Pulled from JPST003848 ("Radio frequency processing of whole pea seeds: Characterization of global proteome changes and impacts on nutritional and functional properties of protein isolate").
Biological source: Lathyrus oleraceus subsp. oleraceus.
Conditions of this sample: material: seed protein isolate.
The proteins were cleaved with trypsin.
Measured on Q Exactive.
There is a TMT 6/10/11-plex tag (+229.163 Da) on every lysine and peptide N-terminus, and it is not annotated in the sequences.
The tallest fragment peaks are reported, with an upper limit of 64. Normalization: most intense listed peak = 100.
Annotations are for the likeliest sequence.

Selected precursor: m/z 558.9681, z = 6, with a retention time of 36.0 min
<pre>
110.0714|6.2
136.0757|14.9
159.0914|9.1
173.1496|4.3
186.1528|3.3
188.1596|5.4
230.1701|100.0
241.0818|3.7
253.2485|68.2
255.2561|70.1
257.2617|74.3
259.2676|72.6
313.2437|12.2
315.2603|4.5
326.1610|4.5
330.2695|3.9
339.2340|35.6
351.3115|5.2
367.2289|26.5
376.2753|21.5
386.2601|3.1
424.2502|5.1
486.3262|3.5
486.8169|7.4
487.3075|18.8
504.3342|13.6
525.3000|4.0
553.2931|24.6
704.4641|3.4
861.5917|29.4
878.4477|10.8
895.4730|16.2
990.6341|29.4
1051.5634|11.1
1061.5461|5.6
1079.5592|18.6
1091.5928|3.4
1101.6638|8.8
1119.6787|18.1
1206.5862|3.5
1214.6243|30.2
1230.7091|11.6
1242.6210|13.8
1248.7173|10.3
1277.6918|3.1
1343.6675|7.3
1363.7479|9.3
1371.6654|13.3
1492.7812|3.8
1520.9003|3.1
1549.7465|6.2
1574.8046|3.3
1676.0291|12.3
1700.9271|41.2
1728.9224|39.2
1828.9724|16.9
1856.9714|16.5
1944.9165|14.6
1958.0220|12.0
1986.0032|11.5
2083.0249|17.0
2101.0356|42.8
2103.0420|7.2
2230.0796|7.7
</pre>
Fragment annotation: y1+ (376.2753), y2+ (504.3342), y3+ (861.5917), y4+ (990.6341), y5+ (1119.6787), y6+ (1248.7173), y7+ (1363.7479), y8+ (1492.7812), b1+ (367.2289), b2+ (424.2502), b3+ (553.2931), b5+ (895.4730), b7+ (1079.5592), b8+ (1242.6210), b9+ (1371.6654), b10+ (1728.9224), b11+ (1856.9714), b13+ (2101.0356), b14+ (2230.0796), y2-H2O+ (486.3262), y2-NH3+ (487.3075), y4-H2O++ (486.8169), y5-H2O+ (1101.6638), y6-H2O+ (1230.7091), b5-NH3+ (878.4477), b7-H2O+ (1061.5461), b13-H2O+ (2083.0249), a1+ (339.2340), a3+ (525.3000), a7+ (1051.5634), a8+ (1214.6243), a9+ (1343.6675), a10+ (1700.9271), imm H (110.0714), imm Y (136.0757), imm W (159.0914), tag ion (230.1701)
Peptide candidates:
* HGEWRPSYEKQEDEEEKQK	99%
Formula: C136[13C]16H234N34[15N]4O46; Monoisotopic mass: 3347.7558 Da; Precursor error: +2.7 ppm; Intensity explained: 62%; Bond coverage: 16 of 18; Order not shown by the fragments: W4-R5, P6-S7